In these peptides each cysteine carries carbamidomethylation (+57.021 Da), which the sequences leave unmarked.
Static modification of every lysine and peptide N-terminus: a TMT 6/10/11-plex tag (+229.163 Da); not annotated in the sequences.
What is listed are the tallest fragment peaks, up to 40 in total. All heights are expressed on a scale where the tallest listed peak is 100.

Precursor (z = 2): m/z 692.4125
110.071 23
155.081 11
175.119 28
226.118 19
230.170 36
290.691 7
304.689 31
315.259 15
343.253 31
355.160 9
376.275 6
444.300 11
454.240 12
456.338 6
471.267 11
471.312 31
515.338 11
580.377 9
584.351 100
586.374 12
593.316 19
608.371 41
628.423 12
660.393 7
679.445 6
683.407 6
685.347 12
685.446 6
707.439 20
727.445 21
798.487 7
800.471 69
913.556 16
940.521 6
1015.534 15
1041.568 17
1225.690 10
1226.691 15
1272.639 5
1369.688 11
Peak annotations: 175.119 [y1+] | 471.267 [y4+] | 584.351 [y5+] | 940.521 [y9+] | 1041.568 [y10+] | 343.253 [b1+] | 444.300 [b2+] | 515.338 [b3+] | 586.374 [b4+] | 685.446 [b5+] | 800.471 [b6+] | 913.556 [b7+] | 454.240 [y4-NH3+] | 315.259 [a1+] | 683.407 [prec-H2O++] | 226.118 [PQ internal] | 230.170 [tag ion]
Candidates, best first:
1. LTAAVDLPQAR (confidence 0.99)
Calculated mass: 1382.8085 Da
Explained intensity: 55%
Cleavages seen: 8 of 10
Observed mass: 1382.810 Da
Cleavage: one end was not made by the enzyme
Order not fixed by the main ion series: P8-A10

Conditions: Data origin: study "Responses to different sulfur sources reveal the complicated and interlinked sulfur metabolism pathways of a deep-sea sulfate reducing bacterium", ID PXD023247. Species: Oceanidesulfovibrio marinus. Sample details: run type: fraction series; strain: CS1; material: cells. Proteins were digested with trypsin. Instrument and fragmentation method: Q Exactive Plus, HCD.